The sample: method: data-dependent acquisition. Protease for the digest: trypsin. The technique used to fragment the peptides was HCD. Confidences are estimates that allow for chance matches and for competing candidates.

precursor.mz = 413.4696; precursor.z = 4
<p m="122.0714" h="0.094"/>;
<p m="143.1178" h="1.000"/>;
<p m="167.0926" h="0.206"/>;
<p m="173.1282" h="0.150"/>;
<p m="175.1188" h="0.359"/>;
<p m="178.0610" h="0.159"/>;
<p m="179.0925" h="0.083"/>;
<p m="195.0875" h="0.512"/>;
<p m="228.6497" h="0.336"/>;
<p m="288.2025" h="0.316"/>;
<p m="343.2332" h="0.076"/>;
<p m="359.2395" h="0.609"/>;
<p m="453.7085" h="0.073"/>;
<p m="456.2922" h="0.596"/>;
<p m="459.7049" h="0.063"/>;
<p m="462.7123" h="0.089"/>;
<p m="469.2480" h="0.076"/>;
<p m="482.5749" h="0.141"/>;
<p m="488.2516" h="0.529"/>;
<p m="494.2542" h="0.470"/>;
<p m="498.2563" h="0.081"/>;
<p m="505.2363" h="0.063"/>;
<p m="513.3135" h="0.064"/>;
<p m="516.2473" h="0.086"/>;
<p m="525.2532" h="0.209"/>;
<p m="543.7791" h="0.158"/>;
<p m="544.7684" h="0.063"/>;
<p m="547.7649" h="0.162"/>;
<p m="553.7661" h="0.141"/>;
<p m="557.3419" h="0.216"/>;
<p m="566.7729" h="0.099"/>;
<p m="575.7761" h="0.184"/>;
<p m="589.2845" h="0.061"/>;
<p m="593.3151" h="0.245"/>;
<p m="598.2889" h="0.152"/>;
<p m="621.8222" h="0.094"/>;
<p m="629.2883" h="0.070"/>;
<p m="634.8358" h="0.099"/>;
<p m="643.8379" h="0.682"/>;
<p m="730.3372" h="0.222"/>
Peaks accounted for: y1 = 175.12 | y2 = 288.20 | y3 = 359.24 | y4 = 456.29 | y4^2 = 228.65 | y5 = 557.34 | y9^2 = 543.78 | y10^2 = 593.32 | y11^2 = 643.84 | y12^3 = 494.25 | b9^2 = 547.76 | b10^2 = 598.29 | y11-18^2 = 634.84 | b10-18^2 = 589.28 | a2 = 143.12
Call: IGH(cam)TVEREDTPAIR [0.40]; (cam)-IGHTVEREDTPAIR [0.30]
These differ only in where the modification sits.